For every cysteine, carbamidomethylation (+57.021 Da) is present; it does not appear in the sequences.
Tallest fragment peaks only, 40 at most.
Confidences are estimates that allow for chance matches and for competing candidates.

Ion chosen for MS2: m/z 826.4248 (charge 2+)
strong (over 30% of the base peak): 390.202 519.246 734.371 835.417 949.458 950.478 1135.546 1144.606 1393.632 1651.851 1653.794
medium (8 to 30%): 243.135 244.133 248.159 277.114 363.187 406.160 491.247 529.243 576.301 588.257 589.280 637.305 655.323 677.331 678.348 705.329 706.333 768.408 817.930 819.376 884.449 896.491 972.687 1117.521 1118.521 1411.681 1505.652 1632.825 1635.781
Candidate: no peptide assigned
Precursor neutral mass: 1650.835 Da

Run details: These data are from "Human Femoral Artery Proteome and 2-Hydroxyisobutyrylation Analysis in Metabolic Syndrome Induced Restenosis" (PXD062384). The sample under study is from Homo sapiens. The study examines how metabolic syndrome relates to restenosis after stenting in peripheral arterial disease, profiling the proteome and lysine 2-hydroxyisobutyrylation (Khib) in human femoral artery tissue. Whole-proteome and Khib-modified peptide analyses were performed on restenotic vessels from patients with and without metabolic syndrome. The enzyme used for digestion was trypsin. Recorded on timsTOF Pro. Peaks come from MaxQuant's processed lists, in which most multiply charged fragments are given as 1+.